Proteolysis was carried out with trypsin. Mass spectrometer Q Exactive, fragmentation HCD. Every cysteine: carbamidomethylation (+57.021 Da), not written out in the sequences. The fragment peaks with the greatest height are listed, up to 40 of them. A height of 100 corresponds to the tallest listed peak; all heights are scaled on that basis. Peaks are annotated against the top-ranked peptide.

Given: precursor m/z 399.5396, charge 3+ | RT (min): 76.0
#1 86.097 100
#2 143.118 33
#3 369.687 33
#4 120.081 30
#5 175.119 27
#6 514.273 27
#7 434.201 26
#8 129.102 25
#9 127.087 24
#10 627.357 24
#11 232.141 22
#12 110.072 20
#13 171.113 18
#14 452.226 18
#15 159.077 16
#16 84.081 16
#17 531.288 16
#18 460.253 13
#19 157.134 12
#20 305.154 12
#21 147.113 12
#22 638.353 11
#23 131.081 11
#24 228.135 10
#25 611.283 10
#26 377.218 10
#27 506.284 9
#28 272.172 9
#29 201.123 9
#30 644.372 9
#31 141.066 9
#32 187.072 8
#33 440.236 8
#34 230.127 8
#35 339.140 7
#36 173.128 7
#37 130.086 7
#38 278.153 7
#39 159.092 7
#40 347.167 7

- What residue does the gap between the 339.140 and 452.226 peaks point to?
  The residue mass of leucine or isoleucine (L/I) is 113.084, which matches the gap of 113.086.

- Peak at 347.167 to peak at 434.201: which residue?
  Observed difference: 87.034. Matching residue: serine (S). Residue mass: 87.032.

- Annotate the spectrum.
  * 175.119 = y1
* 232.141 = y2
* 347.167 = y3
* 434.201 = y4
* 339.140 = b3
* 452.226 = b4
* 86.097 = Imm-L/I
* 110.072 = Imm-H

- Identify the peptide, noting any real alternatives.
  HNSIPTLSN[+0.9840]GR, firm

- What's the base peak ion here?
  m/z 86.097 is identified as Imm-L/I, representing the immonium ion of leucine or isoleucine.

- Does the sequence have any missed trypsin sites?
  None present.

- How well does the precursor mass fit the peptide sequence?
  Using the theoretical m/z of 399.5388, one obtains an error of +2.0 ppm.

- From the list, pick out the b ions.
  b3 and b4.